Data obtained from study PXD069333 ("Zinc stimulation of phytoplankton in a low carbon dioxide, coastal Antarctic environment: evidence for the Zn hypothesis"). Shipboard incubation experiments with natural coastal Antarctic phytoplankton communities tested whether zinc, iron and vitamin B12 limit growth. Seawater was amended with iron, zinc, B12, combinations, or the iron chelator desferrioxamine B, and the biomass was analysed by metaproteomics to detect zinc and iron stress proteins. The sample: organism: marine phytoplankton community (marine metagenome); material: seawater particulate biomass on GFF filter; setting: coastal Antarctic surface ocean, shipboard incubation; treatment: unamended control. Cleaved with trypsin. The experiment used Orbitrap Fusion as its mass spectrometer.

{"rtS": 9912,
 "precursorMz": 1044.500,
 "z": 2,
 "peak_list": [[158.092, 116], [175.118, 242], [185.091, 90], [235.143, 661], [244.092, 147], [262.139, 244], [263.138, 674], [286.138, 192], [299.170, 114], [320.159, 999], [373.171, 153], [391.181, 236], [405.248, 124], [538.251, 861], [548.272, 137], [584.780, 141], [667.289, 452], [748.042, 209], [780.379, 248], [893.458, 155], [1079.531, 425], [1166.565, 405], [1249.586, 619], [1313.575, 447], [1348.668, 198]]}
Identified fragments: y2 = 262.139; y3 = 391.181; y4 = 538.251; y5 = 667.289; y6 = 780.379; y7 = 893.458; y9 = 1079.531; y10 = 1166.565; y11 = 1313.575; b2 = 263.138; b3 = 320.159; b5 = 548.272; y3-H2O = 373.171; y11-CH4SO = 1249.586; a2 = 235.143; internal DQ = 244.092; internal GLD = 286.138
Sequence: VYGLDQVM(ox)SGELLEFEDK [99%]
Elemental formula: C92H142N20O33S
Monoisotopic mass: 2086.9769 Da
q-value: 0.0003
Order not shown by the fragments: V1-Y2, L4-D5, Q6-V7, G10-E11, D17-K18